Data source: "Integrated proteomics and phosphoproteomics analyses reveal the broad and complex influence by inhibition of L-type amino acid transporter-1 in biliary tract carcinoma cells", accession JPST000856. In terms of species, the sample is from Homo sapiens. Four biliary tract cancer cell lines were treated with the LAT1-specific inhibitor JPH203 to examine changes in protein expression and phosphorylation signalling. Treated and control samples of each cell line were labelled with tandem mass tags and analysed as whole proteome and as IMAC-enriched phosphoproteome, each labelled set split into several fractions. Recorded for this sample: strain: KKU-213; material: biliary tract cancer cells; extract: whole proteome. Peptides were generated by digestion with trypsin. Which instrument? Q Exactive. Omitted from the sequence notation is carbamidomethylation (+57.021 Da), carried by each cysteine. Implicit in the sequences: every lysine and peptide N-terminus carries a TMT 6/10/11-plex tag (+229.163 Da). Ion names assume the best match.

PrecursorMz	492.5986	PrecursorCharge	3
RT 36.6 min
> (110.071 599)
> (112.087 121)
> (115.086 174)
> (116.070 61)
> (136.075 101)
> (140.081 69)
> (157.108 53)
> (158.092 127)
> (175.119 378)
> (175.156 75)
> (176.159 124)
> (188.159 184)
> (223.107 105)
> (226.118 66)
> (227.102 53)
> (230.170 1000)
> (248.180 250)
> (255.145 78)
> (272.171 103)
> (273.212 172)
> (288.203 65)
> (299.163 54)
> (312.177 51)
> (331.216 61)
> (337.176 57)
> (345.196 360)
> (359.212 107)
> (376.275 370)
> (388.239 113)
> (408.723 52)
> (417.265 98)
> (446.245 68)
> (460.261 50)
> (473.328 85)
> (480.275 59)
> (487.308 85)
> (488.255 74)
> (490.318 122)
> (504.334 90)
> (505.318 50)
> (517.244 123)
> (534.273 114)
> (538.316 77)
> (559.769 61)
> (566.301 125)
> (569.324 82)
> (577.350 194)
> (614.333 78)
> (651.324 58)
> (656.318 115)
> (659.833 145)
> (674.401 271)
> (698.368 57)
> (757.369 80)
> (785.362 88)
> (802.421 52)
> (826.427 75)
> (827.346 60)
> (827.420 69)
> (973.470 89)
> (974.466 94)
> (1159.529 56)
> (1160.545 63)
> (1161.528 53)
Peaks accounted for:
m/z 376.275: y1 +K
m/z 490.318: y2 +N
m/z 577.350: y3 +S
m/z 674.401: y4 +P
m/z 480.275: y6++ +RE
m/z 566.301: y8++ +GD
m/z 345.196: b1 +N(+0.98)
m/z 517.244: b3 +GD
m/z 337.176: b4++ +R
m/z 656.318: b4-NH3
m/z 785.362: b5-NH3
m/z 112.087: R-NH3 immonium
m/z 230.170: intact tag
Shortlist:
* N(+0.98)GDREPSNK: 99%
Molecular formula: C55[13C]8H104N16[15N]2O22 | Precursor mass error: -2.8 ppm | Backbone bonds with an ion: 7 of 8 | Taxon: Homo sapiens | Observed mass: 1474.774 Da | Residues whose order the peaks leave open: G2-D3